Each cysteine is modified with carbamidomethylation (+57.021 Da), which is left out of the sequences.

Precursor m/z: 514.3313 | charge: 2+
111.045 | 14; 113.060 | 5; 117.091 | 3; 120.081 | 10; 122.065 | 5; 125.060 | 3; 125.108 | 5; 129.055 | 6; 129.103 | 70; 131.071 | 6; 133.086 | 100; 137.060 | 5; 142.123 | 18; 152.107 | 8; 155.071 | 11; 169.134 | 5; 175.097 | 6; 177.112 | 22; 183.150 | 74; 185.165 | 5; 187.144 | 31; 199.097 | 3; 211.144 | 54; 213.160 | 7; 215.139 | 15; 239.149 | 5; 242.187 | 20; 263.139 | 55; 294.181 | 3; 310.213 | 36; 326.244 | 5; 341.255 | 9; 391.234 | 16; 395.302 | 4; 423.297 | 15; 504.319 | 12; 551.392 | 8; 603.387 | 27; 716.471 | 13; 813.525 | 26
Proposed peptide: LTPLVLKPF [0.99]
Mods: none | Share of listed intensity explained: 38% | From protein: Delta(14)-sterol reductase LBR (Lbr, Q3U9G9) | Protein's organism: Mus musculus | Observed mass: 1026.648 Da | Cleavage: one end was not made by the enzyme
Annotated peaks:
* 263.139 = y2
* 310.213 = int(PLV)
* 187.144 = a2
* 603.387 = y5
* 813.525 = y7
* 391.234 = y3
* 423.297 = int(PLVL)
* 215.139 = b2
* 716.471 = y6
* 504.319 = y4
* 120.081 = imm. F
* 341.255 = int(VLK)
* 551.392 = int(PLVLK)
* 326.244 = int(LVL)
* 294.181 = b3-H2O

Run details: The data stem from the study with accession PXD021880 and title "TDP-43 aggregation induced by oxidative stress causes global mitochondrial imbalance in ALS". Sample from Mus musculus. The peptides result from digestion with trypsin. Tandem mass spectra were obtained on Q Exactive HF. Note that fragments of known charge are reported as if singly charged.